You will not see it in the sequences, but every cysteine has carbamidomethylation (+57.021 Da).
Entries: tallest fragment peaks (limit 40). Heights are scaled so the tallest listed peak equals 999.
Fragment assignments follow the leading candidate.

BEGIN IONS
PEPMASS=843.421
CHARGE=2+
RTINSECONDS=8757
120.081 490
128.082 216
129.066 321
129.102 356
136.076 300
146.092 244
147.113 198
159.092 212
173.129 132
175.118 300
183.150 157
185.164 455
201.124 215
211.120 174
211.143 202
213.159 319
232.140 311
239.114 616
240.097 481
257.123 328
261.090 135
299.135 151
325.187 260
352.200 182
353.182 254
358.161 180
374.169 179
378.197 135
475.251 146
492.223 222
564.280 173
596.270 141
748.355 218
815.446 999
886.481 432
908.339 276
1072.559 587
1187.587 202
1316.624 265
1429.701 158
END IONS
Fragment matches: 175.118 is y1, 232.140 is y2, 492.223 is y4, 815.446 is y7, 886.481 is y8, 1072.559 is y9, 1187.587 is y10, 1316.624 is y11, 1429.701 is y12, 257.123 is b2, 239.114 is b2-H2O, 240.097 is b2-NH3, 352.200 is b3-H2O, 353.182 is b3-NH3, 596.270 is b5-H2O, 183.150 is internal PL-CO, 211.143 is internal PL, 261.090 is internal ME, 358.161 is internal IED, 159.092 is immonium W
ID: QQIEDWAPLIMEGR
Probability correct: 0.99
Modified residues: none; Molecular formula: C74H116N20O23S; Monoisotopic mass: 1684.8243 Da; Matched intensity: 56%; From protein: Probable malate:quinone oxidoreductase (mqo, B4F088); Position in protein: 153-166; Protein's organism: Proteus mirabilis; Measured neutral mass: 1684.827 Da

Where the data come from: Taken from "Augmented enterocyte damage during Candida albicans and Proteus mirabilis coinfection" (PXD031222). Organisms in this study: Candida albicans and Proteus mirabilis HI4320. Sample details: strain: HI4320; medium: KBM cell culture medium; treatment: none (unconditioned medium); time: 5 h. Digestion of the proteins employed trypsin. Spectrometer: Q Exactive HF.